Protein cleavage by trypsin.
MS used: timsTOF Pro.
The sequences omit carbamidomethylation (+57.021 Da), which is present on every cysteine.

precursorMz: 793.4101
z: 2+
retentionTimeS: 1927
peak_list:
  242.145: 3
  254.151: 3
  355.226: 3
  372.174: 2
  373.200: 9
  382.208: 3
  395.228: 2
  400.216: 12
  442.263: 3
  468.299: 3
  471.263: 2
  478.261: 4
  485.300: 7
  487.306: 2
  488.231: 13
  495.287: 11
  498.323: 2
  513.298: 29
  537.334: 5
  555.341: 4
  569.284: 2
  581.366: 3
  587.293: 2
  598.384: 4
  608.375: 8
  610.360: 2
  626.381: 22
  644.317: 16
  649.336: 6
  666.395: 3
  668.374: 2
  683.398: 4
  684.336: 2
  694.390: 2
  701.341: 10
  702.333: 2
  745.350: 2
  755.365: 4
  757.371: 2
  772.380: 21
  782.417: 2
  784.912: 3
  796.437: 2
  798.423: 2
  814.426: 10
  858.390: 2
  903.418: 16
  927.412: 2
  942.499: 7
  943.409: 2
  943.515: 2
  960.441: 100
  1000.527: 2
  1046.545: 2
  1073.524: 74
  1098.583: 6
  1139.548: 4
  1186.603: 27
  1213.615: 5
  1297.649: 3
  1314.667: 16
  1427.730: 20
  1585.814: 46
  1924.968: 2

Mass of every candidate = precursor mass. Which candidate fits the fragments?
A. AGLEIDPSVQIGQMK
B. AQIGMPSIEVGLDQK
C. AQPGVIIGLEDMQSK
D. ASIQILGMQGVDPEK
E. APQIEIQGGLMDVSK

ASIQILGMQGVDPEK, labeled D.

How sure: 0.99
Peak labels:
254.15,b3-H2O
373.20,y3
382.21,b4-H2O
400.22,b4
442.26,internal SIQI
485.30,a5
488.23,y4
495.29,b5-H2O
513.30,b5
569.28,y5-H2O
587.29,y5
598.38,a6
608.38,b6-H2O
626.38,b6
644.32,y6
683.40,b7
755.37,y7-NH3
772.38,y7
784.91,prec-NH3^2
796.44,b8-H2O
814.43,b8
903.42,y8
942.50,b9
943.41,y9-NH3
960.44,y9
1073.52,y10
1098.58,b11
1186.60,y11
1213.62,b12
1297.65,y12-NH3
1314.67,y12
1427.73,y13
1585.81,prec